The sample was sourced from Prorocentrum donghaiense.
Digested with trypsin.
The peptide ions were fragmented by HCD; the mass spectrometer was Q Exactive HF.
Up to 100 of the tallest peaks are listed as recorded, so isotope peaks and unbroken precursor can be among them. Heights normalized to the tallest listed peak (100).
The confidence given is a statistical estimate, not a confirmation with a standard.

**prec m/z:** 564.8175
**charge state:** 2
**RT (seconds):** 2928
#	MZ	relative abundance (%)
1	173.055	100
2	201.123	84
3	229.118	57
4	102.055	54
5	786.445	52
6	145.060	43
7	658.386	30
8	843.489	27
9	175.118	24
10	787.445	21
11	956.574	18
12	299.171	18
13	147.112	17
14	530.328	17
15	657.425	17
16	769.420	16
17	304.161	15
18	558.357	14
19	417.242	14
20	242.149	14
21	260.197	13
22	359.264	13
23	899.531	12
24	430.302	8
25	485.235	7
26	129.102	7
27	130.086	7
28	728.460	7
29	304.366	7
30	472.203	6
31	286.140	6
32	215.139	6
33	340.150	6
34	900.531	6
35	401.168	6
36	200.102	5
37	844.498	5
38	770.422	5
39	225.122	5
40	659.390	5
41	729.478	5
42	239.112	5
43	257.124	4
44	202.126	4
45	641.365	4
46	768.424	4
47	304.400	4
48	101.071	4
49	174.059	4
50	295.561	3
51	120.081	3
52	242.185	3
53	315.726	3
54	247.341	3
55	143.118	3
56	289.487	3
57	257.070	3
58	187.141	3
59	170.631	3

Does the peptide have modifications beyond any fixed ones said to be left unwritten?
Yes. On the peptide: carbamylation on the N-terminus.

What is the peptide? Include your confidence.
[Carbamyl]-ELDAVQAVLK
Match probability: 90%
Close rivals: none found

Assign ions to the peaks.
ion	m/z
immonium Q	101.071
immonium E	102.055
y(1)-H2O	129.102
y(1)-NH3	130.086
a(1)	145.060
y(1)	147.112
b(1)	173.055
b(1) iso1	174.059
y(2)-H2O	242.185
y(2)	260.197
b(2)	286.140
AVQ internal	299.171
y(3)	359.264
b(3)	401.168
y(4)	430.302
b(4)	472.203
y(5)	558.357
y(6)	657.425
y(7)	728.460
y(8)	843.489
y(8) iso1	844.498
y(9)	956.574

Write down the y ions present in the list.
y1, y2, y3, y4, y5, y6, y7, y8 and y9.

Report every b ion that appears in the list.
b1, b2, b3 and b4.

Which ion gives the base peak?
m/z 173.055 is due to b(1), that is, the first residue (E), charge 1+.